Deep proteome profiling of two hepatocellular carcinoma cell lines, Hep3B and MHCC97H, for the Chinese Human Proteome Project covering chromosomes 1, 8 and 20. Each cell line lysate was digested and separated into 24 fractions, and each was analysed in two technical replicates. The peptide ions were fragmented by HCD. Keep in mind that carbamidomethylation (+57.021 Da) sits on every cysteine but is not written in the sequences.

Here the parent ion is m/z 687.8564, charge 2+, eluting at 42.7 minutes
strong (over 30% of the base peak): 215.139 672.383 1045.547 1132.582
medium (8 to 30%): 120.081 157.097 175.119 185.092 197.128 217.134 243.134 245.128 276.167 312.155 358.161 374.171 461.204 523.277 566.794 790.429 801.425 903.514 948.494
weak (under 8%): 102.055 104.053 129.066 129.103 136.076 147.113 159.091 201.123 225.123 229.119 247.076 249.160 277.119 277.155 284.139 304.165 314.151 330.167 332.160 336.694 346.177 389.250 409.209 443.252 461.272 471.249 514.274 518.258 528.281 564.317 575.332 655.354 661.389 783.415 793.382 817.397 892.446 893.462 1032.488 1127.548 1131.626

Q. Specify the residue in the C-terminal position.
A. Arginine, symbol R.

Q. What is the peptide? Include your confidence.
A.
#1 EISPFEPWITR - secure

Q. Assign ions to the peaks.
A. 102.055 a1; 120.081 imm. F; 157.097 int(SP-CO); 159.091 imm. W; 175.119 y1; 185.092 int(SP); 201.123 int(IS); 215.139 a2; 217.134 int(PF-CO); 225.123 b2-H2O; 243.134 b2; 245.128 int(PF); 276.167 y2; 277.119 int(FE); 284.139 int(PW); 312.155 b3-H2O; 314.151 int(SPF-H2O); 330.167 b3; 332.160 int(SPF); 336.694 y5++; 374.171 int(PFE); 389.250 y3; 409.209 b4-H2O; 461.204 int(SPFE); 514.274 y8-H2O++; 523.277 y8++; 566.794 y9++; 575.332 y4; 655.354 y5-NH3; 672.383 y5; 783.415 y6-H2O; 801.425 y6; 948.494 y7; 1045.547 y8; 1132.582 y9

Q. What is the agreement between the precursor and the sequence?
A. m/z calculated: 687.8563. Resulting error: +0.2 ppm.

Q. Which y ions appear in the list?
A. y1, y2, y3, y4, y5, y6, y7, y8 and y9.

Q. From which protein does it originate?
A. NADH dehydrogenase [ubiquinone] 1 alpha subcomplex subunit 9, mitochondrial (NDUFA9, Q16795), residues 306 to 316.

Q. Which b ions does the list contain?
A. b2 and b3.